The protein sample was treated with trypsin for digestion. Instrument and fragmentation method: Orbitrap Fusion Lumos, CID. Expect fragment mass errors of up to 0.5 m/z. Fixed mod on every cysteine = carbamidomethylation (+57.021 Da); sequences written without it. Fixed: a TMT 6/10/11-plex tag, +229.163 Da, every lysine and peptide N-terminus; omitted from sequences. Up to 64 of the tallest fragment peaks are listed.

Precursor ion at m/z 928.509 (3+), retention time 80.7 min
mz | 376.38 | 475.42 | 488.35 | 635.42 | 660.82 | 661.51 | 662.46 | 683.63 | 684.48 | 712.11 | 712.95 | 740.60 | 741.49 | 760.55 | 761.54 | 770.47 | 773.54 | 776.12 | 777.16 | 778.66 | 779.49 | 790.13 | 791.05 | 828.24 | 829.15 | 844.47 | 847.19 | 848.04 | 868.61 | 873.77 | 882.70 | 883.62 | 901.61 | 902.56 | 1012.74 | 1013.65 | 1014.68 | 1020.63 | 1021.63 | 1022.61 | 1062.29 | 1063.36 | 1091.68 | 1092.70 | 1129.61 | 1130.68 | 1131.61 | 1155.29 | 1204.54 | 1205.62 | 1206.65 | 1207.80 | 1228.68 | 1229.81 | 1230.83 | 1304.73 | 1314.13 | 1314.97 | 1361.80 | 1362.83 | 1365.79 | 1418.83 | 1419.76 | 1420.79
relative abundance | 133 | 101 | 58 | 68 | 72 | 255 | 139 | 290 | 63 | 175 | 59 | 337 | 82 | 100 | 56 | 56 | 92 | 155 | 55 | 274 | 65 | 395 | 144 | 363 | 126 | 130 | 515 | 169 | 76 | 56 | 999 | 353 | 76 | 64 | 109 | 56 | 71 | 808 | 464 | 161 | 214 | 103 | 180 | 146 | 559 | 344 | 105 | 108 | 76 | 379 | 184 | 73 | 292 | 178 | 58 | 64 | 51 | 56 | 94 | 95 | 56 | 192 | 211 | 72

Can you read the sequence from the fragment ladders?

The precursor at m/z 928.509, charge 3+, has a neutral mass of 2782.505 Da.

y series, read from the C-terminus, starting from water plus a proton (19.018):
y1 376.38: +357.36 = K(+229.16)
y2 475.42: +99.04 = V
y3 661.51: +186.09 = W
y4 760.55: +99.04 = V
y6 1020.63: +260.08 = a gap that fits E + M, or F + L/I, or L/I + M(+15.99), or P + Y (order open)
y7 1091.68: +71.05 = A
y8 1205.62: +113.94 = N
y9 1304.73: +99.11 = V
y10 1361.80: +57.07 = G
y11 1418.83: +57.03 = G
The whole peptide (MH+) lies 1364.68 above the last y ion, matching unidentified residues

b ions read from the N-terminal end; the starting point is a proton (1.007):
b2 488.35: +487.34 = maybe E + E, after taking off the terminal +229.16
b ion 773.54: +285.19 = a gap that fits E + R, or V + W (order open)
b ion 844.47: +70.93 = A
b ion 901.61: +57.14 = G
b ion 1014.68: +113.07 = L/I
b ion 1129.61: +114.93 = D
b ion 1228.68: +99.07 = V
b ion 1365.79: +137.11 = H

These steps get as far as [gap 487.34][gap 285.19]AGLDVHGGVNA[gap 260.08]VWVK, leaving the gaps open. Any L could be I.

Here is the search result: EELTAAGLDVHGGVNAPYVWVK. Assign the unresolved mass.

[+229.1629]-EE weighs 487.248, for the gap of 487.34.
LTA weighs 285.169, for the gap of 285.19.
PY weighs 260.116, for the gap of 260.08.
Calculated mass 2782.506 Da; observed 2782.505 Da.

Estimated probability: 99%
Peak identities: 376.38 -> y1; 475.42 -> y2; 661.51 -> y3; 760.55 -> y4; 1020.63 -> y6; 1091.68 -> y7; 1205.62 -> y8; 1304.73 -> y9; 1361.80 -> y10; 1418.83 -> y11; 778.66 -> y12^2; 828.24 -> y13^2; 488.35 -> b2; 773.54 -> b5; 844.47 -> b6; 901.61 -> b7; 1014.68 -> b8; 1129.61 -> b9; 1228.68 -> b10; 1365.79 -> b11; 683.63 -> b11^2; 712.11 -> b12^2; 740.60 -> b13^2; 790.13 -> b14^2; 847.19 -> b15^2; 882.70 -> b16^2; 1012.74 -> b18^2; 1062.29 -> b19^2; 1155.29 -> b20^2; 662.46 -> y3 iso1; 761.54 -> y4 iso1; 1021.63 -> y6 iso1; 1092.70 -> y7 iso1; 1130.68 -> b9 iso1; 1206.65 -> y8 iso1; 1229.81 -> b10 iso1; 1362.83 -> y10 iso1; 1419.76 -> y11 iso1